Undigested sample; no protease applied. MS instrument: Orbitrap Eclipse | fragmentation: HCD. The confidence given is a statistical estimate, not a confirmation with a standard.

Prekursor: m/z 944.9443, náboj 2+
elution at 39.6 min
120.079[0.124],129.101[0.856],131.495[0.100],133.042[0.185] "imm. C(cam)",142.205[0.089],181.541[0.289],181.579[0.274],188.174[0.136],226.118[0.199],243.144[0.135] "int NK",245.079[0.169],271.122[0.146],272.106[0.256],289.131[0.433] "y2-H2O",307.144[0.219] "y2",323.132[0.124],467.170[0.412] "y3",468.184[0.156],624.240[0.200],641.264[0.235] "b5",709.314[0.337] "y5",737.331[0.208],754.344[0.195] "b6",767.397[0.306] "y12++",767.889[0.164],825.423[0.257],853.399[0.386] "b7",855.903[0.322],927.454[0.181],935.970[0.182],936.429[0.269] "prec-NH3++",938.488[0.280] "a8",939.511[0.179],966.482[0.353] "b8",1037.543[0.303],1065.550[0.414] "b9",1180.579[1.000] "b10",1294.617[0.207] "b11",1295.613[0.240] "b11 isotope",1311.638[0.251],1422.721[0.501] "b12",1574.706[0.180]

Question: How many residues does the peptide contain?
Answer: 15 residues long.

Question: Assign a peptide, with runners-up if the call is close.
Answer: [-17.0265]-QEDERIVLVDNKC[+57.0215]KC[+57.0215]
Assignment confidence: high
Also possible: none

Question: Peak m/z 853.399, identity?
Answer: The ion at m/z 853.399 is b7, corresponding to the first 7 residues (QEDERIV), charge 1+.

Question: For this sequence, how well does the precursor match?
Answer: The m/z should be 944.9482 in theory, so the error is -4.1 ppm.

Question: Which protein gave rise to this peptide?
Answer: Immunoglobulin J chain (JCHAIN, P01591), residues 23 to 37.